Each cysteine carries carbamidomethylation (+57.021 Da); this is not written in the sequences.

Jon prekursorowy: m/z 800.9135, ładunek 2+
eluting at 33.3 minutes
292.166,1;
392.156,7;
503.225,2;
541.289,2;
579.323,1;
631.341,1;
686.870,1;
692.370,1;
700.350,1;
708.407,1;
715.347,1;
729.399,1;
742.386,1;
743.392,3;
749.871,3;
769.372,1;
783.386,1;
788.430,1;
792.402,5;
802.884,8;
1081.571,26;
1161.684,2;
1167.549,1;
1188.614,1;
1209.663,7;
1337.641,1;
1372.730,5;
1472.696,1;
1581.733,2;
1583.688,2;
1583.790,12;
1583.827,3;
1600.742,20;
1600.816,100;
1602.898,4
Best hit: NNYKPEIYAYGIR
Match probability: 90%
Modifications: none
Calculated mass: 1599.8045 Da
Precursor error: +4.9 ppm
Explained intensity: 68%
Bonds covered: 5 of 12
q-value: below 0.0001
What each peak is: 392.16 is b3 | 503.23 is b4-NH3 | 541.29 is y9++ | 579.32 is y5 | 686.87 is y11++ | 742.39 is y6 | 792.40 is prec-NH3++ | 1081.57 is y9 | 1209.66 is y10 | 1372.73 is y11 | 1600.82 is prec

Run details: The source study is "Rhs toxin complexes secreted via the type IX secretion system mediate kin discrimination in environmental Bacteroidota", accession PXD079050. Sample organism: Chryseobacterium nematophagum. Experimental condition: material: culture supernatant (secreted proteins); time: overnight culture; extract: TCA precipitation. Proteins were proteolysed with trypsin. Spectra from timsTOF HT.